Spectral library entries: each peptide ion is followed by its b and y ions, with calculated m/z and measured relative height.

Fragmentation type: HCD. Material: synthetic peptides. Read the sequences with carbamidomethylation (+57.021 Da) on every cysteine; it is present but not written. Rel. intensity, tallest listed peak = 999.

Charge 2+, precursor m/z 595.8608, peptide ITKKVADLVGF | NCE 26
166.086 ... 999 y1
215.139 ... 305 b2
223.108 ... 874 y2
322.176 ... 200 y3
378.734 ... 43 b7 2+
435.276 ... 251 b8 2+
484.811 ... 929 b9 2+
488.795 ... 99 y9 2+
513.321 ... 411 b10 2+
539.319 ... 235 y10 2+
550.287 ... 49 y5
570.397 ... 137 b5
641.434 ... 180 b6
756.461 ... 233 b7
848.488 ... 85 y8
869.545 ... 546 b8
968.614 ... 766 b9
976.583 ... 145 y9
1025.635 ... 161 b10
1077.630 ... 64 y10

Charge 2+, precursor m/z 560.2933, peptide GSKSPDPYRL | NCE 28
132.102 ... 8 y1
145.061 ... 12 b2
273.156 ... 127 b3
288.203 ... 10 y2
360.188 ... 315 b4
380.703 ... 52 y6 2+
424.219 ... 17 y7 2+
488.267 ... 68 y8 2+
494.746 ... 20 b9 2+
531.783 ... 16 y9 2+
548.319 ... 999 y4
572.267 ... 71 b6
663.346 ... 51 y5
760.399 ... 826 y6
847.431 ... 587 y7
975.526 ... 29 y8

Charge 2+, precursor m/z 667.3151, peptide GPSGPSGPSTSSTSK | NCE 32
147.113 ... 107 y1
155.081 ... 499 b2
234.145 ... 232 y2
242.114 ... 370 b3
299.135 ... 365 b4
335.193 ... 133 y3
396.188 ... 31 b5
397.698 ... 23 y8 2+
422.225 ... 171 y4
426.209 ... 42 y9 2+
483.220 ... 120 b6
509.257 ... 338 y5
518.251 ... 586 y11 2+
540.241 ... 83 b7
546.762 ... 435 y12 2+
590.278 ... 60 y13 2+
610.304 ... 141 y6
638.804 ... 354 y14 2+
697.336 ... 71 y7
724.326 ... 27 b9
794.389 ... 689 y8
825.374 ... 33 b10
851.411 ... 806 y9
912.406 ... 36 b11
938.443 ... 418 y10
1035.495 ... 999 y11
1092.517 ... 549 y12
1100.485 ... 20 b13
1179.549 ... 733 y13
1187.517 ... 21 b14